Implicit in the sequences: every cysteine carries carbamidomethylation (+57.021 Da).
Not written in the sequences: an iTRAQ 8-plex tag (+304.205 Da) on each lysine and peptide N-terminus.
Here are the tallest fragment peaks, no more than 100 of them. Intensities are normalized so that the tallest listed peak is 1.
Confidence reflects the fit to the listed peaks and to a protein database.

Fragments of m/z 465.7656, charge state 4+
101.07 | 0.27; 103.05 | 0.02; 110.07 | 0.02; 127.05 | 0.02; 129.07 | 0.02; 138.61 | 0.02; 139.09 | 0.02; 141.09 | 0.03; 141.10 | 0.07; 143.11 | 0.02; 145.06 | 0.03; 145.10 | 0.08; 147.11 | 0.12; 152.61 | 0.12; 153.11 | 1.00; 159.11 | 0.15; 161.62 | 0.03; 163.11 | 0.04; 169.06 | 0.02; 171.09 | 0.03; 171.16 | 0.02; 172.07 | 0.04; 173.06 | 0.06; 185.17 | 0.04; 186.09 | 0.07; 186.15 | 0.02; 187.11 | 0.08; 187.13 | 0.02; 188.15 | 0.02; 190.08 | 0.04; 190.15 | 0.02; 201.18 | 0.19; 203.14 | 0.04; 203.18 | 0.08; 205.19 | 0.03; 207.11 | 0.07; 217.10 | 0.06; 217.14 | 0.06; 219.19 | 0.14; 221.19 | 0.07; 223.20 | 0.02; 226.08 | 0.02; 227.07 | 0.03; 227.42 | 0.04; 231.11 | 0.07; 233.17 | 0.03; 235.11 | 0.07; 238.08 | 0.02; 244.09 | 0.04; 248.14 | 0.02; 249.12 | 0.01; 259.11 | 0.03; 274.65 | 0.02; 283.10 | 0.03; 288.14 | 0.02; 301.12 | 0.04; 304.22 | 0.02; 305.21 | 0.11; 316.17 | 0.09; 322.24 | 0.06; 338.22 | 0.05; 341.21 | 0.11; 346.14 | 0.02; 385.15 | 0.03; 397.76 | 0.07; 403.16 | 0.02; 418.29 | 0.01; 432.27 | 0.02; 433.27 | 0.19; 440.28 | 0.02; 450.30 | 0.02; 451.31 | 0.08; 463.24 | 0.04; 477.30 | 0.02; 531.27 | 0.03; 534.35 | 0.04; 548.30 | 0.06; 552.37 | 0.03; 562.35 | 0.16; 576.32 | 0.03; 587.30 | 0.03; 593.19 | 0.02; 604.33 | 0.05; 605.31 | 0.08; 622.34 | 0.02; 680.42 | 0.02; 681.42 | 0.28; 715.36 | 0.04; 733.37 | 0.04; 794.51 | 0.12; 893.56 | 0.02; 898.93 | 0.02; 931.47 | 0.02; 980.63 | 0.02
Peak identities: 101.07 Q immonium, 305.21 cleaved tag, 341.21 y3^2+, 397.76 y4^2+, 433.27 b1, 451.31 y1, 531.27 b2-NH3, 534.35 y2, 548.30 b2, 587.30 b3-H2O, 605.31 b3, 681.42 y3, 715.36 b4-H2O, 733.37 b4, 794.51 y4, 893.56 y5
Call: QDGQFSVLFT[Dehydrated]K
Confidence: probable, 85%
PTMs: dehydration on T10 | Chemical formula: C72[13C]14H134N20[15N]2O23 | Calculated monoisotopic mass: 1859.0403 Da | Backbone bonds with an ion: 9 of 10 | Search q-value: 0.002 | Neutral mass: 1859.033 Da

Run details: Derived from Capra hircus. Experimental condition: strain: Anhui white goat; material: ovary; itraq mix: prepubertal and pubertal ovaries. Proteins were cut into peptides with trypsin. The instrument in this experiment was Q Exactive HF.